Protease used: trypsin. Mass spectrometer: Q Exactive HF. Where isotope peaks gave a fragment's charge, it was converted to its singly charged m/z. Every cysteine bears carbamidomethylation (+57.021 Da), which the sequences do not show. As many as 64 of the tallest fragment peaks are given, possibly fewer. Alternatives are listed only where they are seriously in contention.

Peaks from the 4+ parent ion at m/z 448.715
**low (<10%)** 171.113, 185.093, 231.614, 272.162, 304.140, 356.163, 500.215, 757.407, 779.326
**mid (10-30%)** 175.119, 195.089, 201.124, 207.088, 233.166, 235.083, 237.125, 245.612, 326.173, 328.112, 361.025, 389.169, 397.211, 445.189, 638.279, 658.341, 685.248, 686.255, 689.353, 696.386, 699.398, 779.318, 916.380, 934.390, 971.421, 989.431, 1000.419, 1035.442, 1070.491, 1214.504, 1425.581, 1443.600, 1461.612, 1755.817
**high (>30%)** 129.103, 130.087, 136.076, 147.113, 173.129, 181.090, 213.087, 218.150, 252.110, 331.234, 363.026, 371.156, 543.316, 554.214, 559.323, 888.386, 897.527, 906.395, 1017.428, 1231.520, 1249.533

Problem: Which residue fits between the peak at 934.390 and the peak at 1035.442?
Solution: The gap amounts to 101.052; the matching residue is threonine (T) at residue mass 101.048.

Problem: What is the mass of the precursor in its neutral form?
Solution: 1790.831 Da. Working: subtract the proton mass 1.00728 from the m/z, then multiply by 4.

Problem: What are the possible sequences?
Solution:
#1 HNHTYGSHTVDPDLAK (99%)

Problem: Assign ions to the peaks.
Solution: 129.103 [y1-H2O] | 130.087 [y1-NH3] | 136.076 [immonium Y] | 147.113 [y1] | 185.093 [internal-DP-CO] | 195.089 [b3(2+)] | 201.124 [y2-NH3] | 213.087 [internal-DP] | 218.150 [y2] | 235.083 [b2-NH3] | 245.612 [b4(2+)] | 252.110 [b2] | 272.162 [y5(2+)] | 326.173 [internal-PDL] | 328.112 [internal-DPD] | 331.234 [y3] | 371.156 [b3-H2O] | 389.169 [b3] | 397.211 [internal-PDLA] | 543.316 [y5] | 658.341 [y6] | 757.407 [y7] | 779.326 [b7-H2O] | 906.395 [a8] | 916.380 [b8-H2O] | 934.390 [b8] | 1017.428 [b9-H2O] | 1035.442 [b9] | 1231.520 [b11-H2O] | 1249.533 [b11] | 1443.600 [b13-H2O] | 1461.612 [b13]

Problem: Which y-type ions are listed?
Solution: y1, y2, y3, y5, y6 and y7.

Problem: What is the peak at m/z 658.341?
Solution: You are looking at y6 at m/z 658.341, which corresponds to the last 6 residues (DPDLAK), charge 1+.